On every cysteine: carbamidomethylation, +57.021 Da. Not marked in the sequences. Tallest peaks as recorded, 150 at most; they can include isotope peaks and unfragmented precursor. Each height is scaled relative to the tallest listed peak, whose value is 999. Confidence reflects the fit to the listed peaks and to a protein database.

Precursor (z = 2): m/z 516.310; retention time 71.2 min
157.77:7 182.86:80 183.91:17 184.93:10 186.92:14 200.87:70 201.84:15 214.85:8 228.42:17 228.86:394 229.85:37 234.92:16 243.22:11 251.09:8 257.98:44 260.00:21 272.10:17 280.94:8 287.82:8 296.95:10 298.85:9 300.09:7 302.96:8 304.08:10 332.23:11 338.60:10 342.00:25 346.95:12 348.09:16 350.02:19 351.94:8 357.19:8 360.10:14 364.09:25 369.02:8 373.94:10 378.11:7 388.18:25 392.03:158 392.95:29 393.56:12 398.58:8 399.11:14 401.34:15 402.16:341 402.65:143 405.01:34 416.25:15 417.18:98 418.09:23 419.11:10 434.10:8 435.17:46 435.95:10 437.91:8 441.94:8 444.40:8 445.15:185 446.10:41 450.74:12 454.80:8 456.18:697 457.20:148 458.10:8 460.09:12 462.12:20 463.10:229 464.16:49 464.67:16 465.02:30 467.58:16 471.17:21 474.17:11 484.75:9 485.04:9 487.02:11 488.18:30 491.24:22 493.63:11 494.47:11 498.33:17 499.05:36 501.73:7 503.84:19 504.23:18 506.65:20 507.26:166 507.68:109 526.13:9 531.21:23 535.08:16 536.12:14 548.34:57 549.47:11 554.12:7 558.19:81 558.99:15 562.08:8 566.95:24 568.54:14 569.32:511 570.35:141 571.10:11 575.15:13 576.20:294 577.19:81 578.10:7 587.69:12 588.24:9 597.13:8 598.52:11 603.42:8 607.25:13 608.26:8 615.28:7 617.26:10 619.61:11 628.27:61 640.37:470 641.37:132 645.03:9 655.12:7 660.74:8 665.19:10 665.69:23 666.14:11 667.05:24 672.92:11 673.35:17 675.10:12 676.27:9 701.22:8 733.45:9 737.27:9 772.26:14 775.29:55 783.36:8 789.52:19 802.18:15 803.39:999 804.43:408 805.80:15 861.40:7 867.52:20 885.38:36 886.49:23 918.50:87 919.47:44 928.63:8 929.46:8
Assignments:
ion	m/z
y2 +LK	260.00
y4 +PV	456.18
y5 +I	569.32
y6 +A	640.37
y7 +Y	803.39
y7 2+	402.16
y8 +D	918.50
b3 +LDY	392.03
b4 +A	463.10
b5 +I	576.20
b8 +PVL	885.38
b4-H2O	445.15
b5-H2O	558.19
b8-H2O	867.52
a3	364.09
y4 2+ or b2	228.86
parent-H2O 2+	507.26
b3 iso1	392.95
b4-H2O iso1	446.10
y4 iso1	457.20
b4 iso1	464.16
b5-H2O iso1	558.99
y5 iso1	570.35
b5 iso1	577.19
y6 iso1	641.37
y7 iso1	804.43
b8 iso1	886.49
y8 iso1	919.47
Candidate sequences:
#1 LDYAIPVLK | very high, 99%
Molecular formula: C50H82N10O13
Intensity explained: 72%
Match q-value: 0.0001
Order taken from the database: P6-V7

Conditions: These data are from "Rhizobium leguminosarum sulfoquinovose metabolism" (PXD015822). Species of origin: Rhizobium cf. leguminosarum. The study examines how Rhizobium leguminosarum metabolises sulfoquinovose by comparing whole-cell proteomes of cultures grown with and without sulfoquinovose. Five biological replicates per growth condition were analysed by label-free quantification. Digestion enzyme: trypsin. Note that the data were acquired on LTQ Orbitrap Elite with CID fragmentation. Fragments were measured at unit resolution, so match them within 0.5 m/z.